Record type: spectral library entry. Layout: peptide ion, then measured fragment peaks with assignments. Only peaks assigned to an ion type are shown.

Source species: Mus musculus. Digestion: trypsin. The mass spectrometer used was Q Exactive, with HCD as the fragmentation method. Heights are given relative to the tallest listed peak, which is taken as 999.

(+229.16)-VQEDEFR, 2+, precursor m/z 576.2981
[
[101.07, 40] immonium Q;
[102.06, 137] immonium E;
[112.09, 169] immonium R-NH3;
[120.08, 611] immonium F;
[157.11, 41] y(1)-H2O;
[158.09, 348] y(1)-NH3;
[175.12, 969] y(1);
[230.17, 686] intact tag;
[245.08, 89] int(ED);
[258.11, 48] int(QE);
[301.24, 232] a(1);
[305.16, 218] y(2)-NH3;
[322.19, 999] y(2);
[329.24, 353] b(1);
[373.13, 48] int(QED);
[433.22, 52] y(3)-H2O;
[451.23, 507] y(3);
[457.30, 226] b(2);
[558.35, 67] a(3);
[566.26, 134] y(4);
[586.34, 175] b(3);
[695.30, 44] y(5);
[701.37, 858] b(4);
[802.41, 200] a(5);
[805.34, 48] y(6)-H2O;
[806.33, 52] y(6)-NH3;
[823.36, 158] y(6);
[830.41, 456] b(5)
]
How sure: 0.99

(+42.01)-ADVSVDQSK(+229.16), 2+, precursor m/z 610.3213
[
[101.07, 59] immonium Q;
[114.06, 357] b(1);
[159.11, 294] int(VS-CO);
[169.10, 115] int(VS-H2O);
[187.11, 686] int(VS);
[215.10, 93] int(DV);
[229.08, 761] b(2);
[230.17, 600] intact tag;
[244.09, 79] int(DQ);
[284.12, 802] int(DVS-H2O);
[300.15, 490] a(3);
[302.13, 232] int(DVS);
[328.15, 419] b(3);
[376.28, 640] y(1);
[397.17, 828] b(4)-H2O;
[415.18, 169] b(4);
[445.30, 39] y(2)-H2O;
[463.31, 853] y(2);
[496.24, 30] b(5)-H2O;
[573.36, 99] y(3)-H2O;
[574.34, 329] y(3)-NH3;
[591.37, 712] y(3);
[688.38, 81] y(4)-H2O;
[689.37, 66] y(4)-NH3;
[706.39, 999] y(4);
[787.45, 35] y(5)-H2O;
[805.46, 299] y(5);
[874.48, 49] y(6)-H2O;
[892.49, 507] y(6)
]
How sure: 0.99

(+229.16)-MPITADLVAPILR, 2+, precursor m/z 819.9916
[
[158.09, 68] y(1)-NH3;
[175.12, 343] y(1);
[230.17, 999] intact tag;
[271.18, 50] y(2)-NH3;
[333.21, 320] a(1);
[361.21, 369] b(1);
[481.31, 61] y(4)-NH3;
[498.26, 68] int(PITAD);
[498.34, 63] y(4);
[569.38, 44] y(5);
[571.35, 40] b(3);
[781.53, 245] y(7);
[858.46, 141] b(6);
[896.55, 36] y(8);
[967.59, 44] y(9);
[971.54, 61] b(7);
[1068.64, 90] y(10);
[1070.61, 37] b(8);
[1278.78, 366] y(12)
]
How sure: 0.99

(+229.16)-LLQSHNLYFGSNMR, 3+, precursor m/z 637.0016
[
[101.07, 75] immonium Q;
[110.07, 999] immonium H;
[112.09, 37] immonium R-NH3;
[120.08, 180] immonium F;
[136.08, 154] immonium Y;
[158.09, 61] y(1)-NH3;
[175.12, 229] y(1);
[197.10, 73] int(SH-CO);
[225.10, 40] int(SH);
[230.17, 682] intact tag;
[252.11, 54] int(HN);
[315.26, 46] a(1);
[343.25, 128] b(1);
[395.74, 66] b(5)-H2O++;
[404.75, 147] b(5)++;
[456.34, 137] b(2);
[461.77, 302] b(6)++;
[518.31, 47] b(7)++;
[564.25, 109] y(5);
[584.40, 257] b(3);
[643.43, 51] a(4);
[653.42, 92] b(4)-H2O;
[671.43, 273] b(4);
[711.32, 220] y(6);
[874.39, 201] y(7);
[987.47, 95] y(8);
[1101.51, 96] y(9)
]
How sure: 0.99

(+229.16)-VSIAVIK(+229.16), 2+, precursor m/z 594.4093
[
[230.17, 999] intact tag;
[272.16, 42] int(SIA);
[301.24, 197] a(1);
[329.24, 231] b(1);
[371.23, 36] int(SIAV);
[376.27, 446] y(1);
[416.27, 211] b(2);
[489.36, 249] y(2);
[501.36, 73] a(3);
[511.34, 31] b(3)-H2O;
[529.35, 130] b(3);
[588.43, 108] y(3);
[600.39, 239] b(4);
[659.46, 169] y(4);
[699.46, 206] b(5);
[772.55, 53] y(5);
[812.54, 76] b(6);
[859.58, 159] y(6)
]
How sure: 0.99

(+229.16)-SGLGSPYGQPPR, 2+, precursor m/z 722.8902
[
[101.07, 97] immonium Q;
[112.09, 115] immonium R-NH3;
[158.09, 66] y(1)-NH3;
[175.12, 311] y(1);
[230.17, 978] intact tag;
[233.13, 82] int(PY-CO);
[255.14, 379] y(2)-NH3;
[261.12, 70] int(PY);
[272.17, 86] y(2);
[289.21, 176] a(1);
[317.20, 263] b(1);
[318.14, 59] int(PYG);
[346.23, 61] a(2);
[351.21, 57] y(3)-H2O;
[352.20, 999] y(3)-NH3;
[369.22, 525] y(3);
[374.22, 291] b(2);
[446.20, 134] int(PYGQ);
[459.31, 264] a(3);
[487.31, 303] b(3);
[544.33, 248] b(4);
[554.30, 96] y(5);
[603.37, 199] a(5);
[613.35, 163] b(5)-H2O;
[631.36, 624] b(5);
[713.88, 154] parent-H2O++;
[714.37, 75] parent-NH3++;
[814.42, 336] y(7);
[863.48, 112] a(7);
[891.48, 151] b(7);
[901.45, 103] y(8);
[948.50, 255] b(8);
[958.47, 352] y(9);
[1048.56, 219] a(9);
[1071.56, 79] y(10);
[1076.56, 492] b(9);
[1128.58, 295] y(11)
]
How sure: 0.99